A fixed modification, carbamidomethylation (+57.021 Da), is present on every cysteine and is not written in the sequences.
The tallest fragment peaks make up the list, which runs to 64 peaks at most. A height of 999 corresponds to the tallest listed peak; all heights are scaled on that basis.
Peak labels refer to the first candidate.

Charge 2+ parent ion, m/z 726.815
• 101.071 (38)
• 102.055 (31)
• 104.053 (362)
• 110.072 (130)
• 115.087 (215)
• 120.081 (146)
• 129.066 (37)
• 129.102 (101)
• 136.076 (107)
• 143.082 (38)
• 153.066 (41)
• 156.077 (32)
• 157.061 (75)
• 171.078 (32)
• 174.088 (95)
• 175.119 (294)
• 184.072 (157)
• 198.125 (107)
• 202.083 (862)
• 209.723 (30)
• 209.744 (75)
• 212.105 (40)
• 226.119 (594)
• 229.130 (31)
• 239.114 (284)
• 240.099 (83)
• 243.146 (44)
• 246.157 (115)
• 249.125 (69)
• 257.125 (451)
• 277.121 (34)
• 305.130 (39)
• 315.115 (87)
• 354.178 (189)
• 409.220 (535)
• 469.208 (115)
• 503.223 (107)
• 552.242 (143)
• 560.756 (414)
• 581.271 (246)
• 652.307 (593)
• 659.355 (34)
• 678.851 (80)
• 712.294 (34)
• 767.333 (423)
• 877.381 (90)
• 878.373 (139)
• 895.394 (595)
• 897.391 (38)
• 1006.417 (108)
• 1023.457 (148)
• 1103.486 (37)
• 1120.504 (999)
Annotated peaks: Q immonium = 101.071, M immonium = 104.053, int(AG) = 129.066, Y immonium = 136.076, a3 = 174.088, y1 = 175.119, b3-18 = 184.072, int(PQ-28) = 198.125, b3 = 202.083, int(PQ) = 226.119, y2-17 = 229.130, y2 = 246.157, int(QQ) = 257.125, b4-18 = 315.115, int(PQQ) = 354.178, y3 = 409.220, int(PQQD) = 469.208, y9-18^2+ = 503.223, y10-17^2+ = 552.242, y10^2+ = 560.756, y5 = 581.271, y6 = 652.307, y7 = 767.333, y8-18 = 877.381, y8-17 = 878.373, y8 = 895.394, y9-17 = 1006.417, y9 = 1023.457, y10-17 = 1103.486, y10 = 1120.504
Potential peptides:
1) GGSMPQQDAGDYAR (confidence 99%)
PTMs: none | Cleavages seen: 10 of 13 | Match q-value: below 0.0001 | From protein: Myosin light chain 2, putative (BN1205_054400, V5B269) | Residues the ladder does not order: G1-S3, G10-D11

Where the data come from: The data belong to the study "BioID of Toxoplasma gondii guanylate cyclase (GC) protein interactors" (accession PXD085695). The biological source of the sample is Toxoplasma gondii RH. The proteins were cleaved with trypsin. Instrument for these spectra: Q Exactive.